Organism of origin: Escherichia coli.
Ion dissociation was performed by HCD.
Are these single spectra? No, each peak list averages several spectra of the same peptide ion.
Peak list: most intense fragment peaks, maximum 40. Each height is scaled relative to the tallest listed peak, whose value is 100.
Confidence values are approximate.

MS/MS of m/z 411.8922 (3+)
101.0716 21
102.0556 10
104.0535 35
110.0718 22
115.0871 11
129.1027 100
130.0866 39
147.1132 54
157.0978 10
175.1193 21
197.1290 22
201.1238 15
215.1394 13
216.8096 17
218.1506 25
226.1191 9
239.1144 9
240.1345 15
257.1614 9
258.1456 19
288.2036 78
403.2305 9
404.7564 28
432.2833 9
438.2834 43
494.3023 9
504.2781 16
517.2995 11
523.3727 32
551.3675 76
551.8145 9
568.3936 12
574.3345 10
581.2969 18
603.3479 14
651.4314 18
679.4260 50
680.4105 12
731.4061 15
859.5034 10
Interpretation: MDKKQVTDLR
P(correct): 99%
Close rivals: none
PTMs: none; Molecular formula: C51H92N16O17S; Calculated monoisotopic mass: 1232.6547 Da; Bond coverage: 9 of 9; Protein's organism: Escherichia coli; Residues the ladder does not order: none
Matched peaks:
imm(Q) 101.0716
imm(M) 104.0535
y1 175.1193
y2 288.2036
y3 403.2305
y8^2+ 494.3023
y4 504.2781
y9^2+ 551.8145
y5 603.3479
y6 731.4061
y7 859.5034